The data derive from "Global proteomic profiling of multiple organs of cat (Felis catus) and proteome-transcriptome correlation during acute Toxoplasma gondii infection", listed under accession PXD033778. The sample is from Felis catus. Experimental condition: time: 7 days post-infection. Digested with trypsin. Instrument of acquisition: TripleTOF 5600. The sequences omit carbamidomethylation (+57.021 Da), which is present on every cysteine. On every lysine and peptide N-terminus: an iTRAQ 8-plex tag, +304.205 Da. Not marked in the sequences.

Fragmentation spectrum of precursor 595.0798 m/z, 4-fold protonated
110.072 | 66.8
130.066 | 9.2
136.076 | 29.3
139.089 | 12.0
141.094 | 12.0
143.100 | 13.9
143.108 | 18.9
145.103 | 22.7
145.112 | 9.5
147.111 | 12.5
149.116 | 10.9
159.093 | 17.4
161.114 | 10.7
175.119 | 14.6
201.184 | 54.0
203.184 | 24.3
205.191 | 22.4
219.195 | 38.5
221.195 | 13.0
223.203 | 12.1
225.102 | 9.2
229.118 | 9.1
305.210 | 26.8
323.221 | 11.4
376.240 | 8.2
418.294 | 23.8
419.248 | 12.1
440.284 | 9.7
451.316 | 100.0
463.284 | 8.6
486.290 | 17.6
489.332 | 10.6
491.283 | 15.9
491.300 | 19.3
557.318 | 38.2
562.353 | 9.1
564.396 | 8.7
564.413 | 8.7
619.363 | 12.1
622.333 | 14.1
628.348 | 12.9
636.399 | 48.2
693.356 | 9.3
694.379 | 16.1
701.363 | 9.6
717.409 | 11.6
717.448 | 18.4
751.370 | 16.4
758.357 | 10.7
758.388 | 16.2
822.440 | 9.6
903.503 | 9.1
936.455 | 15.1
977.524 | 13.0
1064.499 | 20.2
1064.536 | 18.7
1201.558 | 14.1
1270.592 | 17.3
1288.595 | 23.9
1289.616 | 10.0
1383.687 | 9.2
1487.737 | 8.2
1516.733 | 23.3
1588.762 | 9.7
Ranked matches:
#1 WMEANQHSLNILGQK (prob. 99%)
PTMs: only the fixed ones; Chemical formula: C91[13C]14H169N29[15N]2O29S; Explained intensity: 38%; Cleavages seen: 10 of 14; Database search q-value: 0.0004; From protein: RNA binding motif protein 10 (RBM10, A0ABI7WB33); Residues: 187-201; Organism: Felis catus; Observed mass: 2376.290 Da; Order not shown by the fragments: A4-N5, L9-N10, G13-Q14
Marked peaks: 451.316 y1, 636.399 y3, 491.300 b1, 622.333 b2, 751.370 b3, 936.455 b5, 1064.499 b6, 1201.558 b7, 1288.595 b8, 758.357 b10++, 562.353 y2-NH3, 619.363 y3-NH3, 1270.592 b8-H2O, 1383.687 b9-H2O, 110.072 imm H, 159.093 imm W, 305.210 intact tag